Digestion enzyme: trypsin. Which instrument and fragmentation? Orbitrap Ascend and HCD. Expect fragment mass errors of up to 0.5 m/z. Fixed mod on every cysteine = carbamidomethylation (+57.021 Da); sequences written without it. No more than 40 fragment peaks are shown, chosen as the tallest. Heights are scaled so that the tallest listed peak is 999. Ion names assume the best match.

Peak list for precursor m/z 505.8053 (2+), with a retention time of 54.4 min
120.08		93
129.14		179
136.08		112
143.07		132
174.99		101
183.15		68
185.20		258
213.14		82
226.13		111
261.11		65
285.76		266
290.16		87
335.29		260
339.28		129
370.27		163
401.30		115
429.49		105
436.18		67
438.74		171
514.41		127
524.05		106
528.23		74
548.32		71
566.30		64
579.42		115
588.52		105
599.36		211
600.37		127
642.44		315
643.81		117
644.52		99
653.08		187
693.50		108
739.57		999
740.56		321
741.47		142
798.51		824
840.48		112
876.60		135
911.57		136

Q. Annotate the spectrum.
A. 798.51: y7; 642.44: y5; 185.20: y1 or a2; 741.47: y6; 911.57: y8; 213.14: b2; 528.23: y4

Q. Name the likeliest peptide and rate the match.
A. VLGVNVMLR(+10.01) (99%)

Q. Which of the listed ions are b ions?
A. b2.

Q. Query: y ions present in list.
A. y4, y5, y6, y7 and y8.

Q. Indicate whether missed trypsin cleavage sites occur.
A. No, none.